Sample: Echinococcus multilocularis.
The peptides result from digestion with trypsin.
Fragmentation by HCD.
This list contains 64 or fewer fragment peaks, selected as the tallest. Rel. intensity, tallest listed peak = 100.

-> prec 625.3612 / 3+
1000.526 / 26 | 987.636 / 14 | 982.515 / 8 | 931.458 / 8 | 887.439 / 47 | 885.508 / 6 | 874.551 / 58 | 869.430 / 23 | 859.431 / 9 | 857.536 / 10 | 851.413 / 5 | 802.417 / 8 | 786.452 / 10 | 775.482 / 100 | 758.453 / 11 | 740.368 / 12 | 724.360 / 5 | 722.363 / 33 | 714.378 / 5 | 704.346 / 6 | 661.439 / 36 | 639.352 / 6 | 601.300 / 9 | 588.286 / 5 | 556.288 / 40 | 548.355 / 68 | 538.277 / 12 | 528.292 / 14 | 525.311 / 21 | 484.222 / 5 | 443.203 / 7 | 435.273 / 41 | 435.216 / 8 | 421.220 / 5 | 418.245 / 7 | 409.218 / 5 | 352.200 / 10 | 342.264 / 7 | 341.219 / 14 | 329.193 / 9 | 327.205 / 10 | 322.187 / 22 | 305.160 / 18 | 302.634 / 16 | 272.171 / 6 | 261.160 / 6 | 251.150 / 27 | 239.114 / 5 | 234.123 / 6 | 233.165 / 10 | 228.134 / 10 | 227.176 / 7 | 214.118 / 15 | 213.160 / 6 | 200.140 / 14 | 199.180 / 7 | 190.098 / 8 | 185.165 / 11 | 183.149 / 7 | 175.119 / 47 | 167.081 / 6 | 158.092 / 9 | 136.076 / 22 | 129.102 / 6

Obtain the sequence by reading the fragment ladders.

Precursor: m/z 625.3612; charge: 3+; neutral mass: 1873.062 Da.

Reading the y ions from the C-terminus, with water plus a proton (19.018) as the start:
y1 175.119: +156.101 = R
y2 322.187: +147.068 = F
y3 435.273: +113.086 = L/I
y4 548.355: +113.082 = L/I
y5 661.439: +113.084 = L/I
y6 775.482: +114.043 = N
y7 874.551: +99.069 = V
y8 987.636: +113.085 = L/I
Subtracting the last y ion from MH+: 886.43 = a gap, not read here

Start at 1.007 (a proton) and follow the b series from the N-terminus:
b2 251.150: +250.143 = a gap that may be H + L/I (this step gives no order)
b3 352.200: +101.050 = T
b4 409.218: +57.018 = G
b5 556.288: +147.070 = F
b7 740.368: +184.080 = a gap that may be P + S (this step gives no order)
b8 887.439: +147.071 = F
b9 1000.526: +113.087 = L/I

Together the steps give {250.143}TGF{184.080}FLVNLLLFR, with each open stretch written as its mass. Each L may be isoleucine.

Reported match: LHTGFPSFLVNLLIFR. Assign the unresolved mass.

250.143 = LH (calculated 250.143)
184.080 = PS (calculated 184.085)
The whole peptide comes to 1873.061 Da, against 1873.062 measured.

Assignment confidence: near certain, 99%
Interpreted peaks:
mz,ion
158.092,y1-NH3
175.119,y1
185.165,internal LV-CO
199.180,internal LL-CO
200.140,internal NL-CO
213.160,internal LV
214.118,internal VN
227.176,internal LL
228.134,internal NL
233.165,internal FL-CO
239.114,internal HT
251.150,b2
261.160,internal FL
305.160,y2-NH3
322.187,y2
327.205,internal LVN
341.219,internal NLL
352.200,b3
409.218,b4
418.245,y3-NH3
435.216,b8-H2O²⁺
435.273,y3
443.203,internal HTGF
528.292,a5
538.277,b5-H2O
548.355,y4
556.288,b5
661.439,y5
722.363,b7-H2O
740.368,b7
758.453,y6-NH3
775.482,y6
869.430,b8-H2O
874.551,y7
887.439,b8
982.515,b9-H2O
987.636,y8
1000.526,b9